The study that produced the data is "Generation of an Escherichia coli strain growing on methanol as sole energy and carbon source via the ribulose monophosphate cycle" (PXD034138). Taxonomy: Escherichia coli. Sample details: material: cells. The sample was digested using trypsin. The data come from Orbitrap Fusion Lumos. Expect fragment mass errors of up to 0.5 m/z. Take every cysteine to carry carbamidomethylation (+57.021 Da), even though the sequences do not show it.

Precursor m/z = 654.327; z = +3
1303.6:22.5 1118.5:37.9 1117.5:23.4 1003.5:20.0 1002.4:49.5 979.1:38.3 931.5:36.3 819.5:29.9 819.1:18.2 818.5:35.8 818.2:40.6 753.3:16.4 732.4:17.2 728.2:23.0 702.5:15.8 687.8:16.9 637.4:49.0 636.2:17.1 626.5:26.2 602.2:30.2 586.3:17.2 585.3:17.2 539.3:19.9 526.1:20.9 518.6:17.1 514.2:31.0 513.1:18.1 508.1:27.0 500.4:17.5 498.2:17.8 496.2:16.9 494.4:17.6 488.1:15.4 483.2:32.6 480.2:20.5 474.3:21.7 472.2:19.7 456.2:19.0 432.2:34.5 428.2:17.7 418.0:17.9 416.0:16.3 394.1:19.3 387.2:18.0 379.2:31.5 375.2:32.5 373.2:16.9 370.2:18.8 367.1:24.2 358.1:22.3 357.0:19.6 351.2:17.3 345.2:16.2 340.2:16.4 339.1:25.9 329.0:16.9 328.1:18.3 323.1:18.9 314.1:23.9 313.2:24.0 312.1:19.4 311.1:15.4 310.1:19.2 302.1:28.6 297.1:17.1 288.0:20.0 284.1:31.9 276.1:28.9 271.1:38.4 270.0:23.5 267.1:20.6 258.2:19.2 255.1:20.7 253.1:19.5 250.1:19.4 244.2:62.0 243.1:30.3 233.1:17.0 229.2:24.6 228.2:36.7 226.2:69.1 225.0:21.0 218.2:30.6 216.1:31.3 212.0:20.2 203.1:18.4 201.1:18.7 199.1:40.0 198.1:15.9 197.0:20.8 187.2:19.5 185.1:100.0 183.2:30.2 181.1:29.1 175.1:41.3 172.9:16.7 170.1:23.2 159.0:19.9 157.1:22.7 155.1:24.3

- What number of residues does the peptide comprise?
  18 amino acid residues.

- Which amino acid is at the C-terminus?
  That is lysine (K).

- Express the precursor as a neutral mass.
  1959.959 Da. Working: subtract the proton mass 1.00728 from the m/z, then multiply by 3.

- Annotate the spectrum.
  276.1: y2 +EK | 432.2: y3 +R | 602.2: y5 +AV | 818.5: y7 +SE | 931.5: y8 +L | 1002.4: y9 +A | 1117.5: y10 +D | 1303.6: y12 +AD | 687.8: y13++ +A | 753.3: y14++ +M | 456.2: b4 | 480.2: b9++ | 310.1: b3-NH3 | 185.1: a2 | 1003.5: y9 isotope

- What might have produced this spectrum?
  VLNEMAADDALSEAVREK [0.99]

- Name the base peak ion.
  Identity of m/z 185.1: a2 - the first 2 residues (VL), charge 1+, minus CO.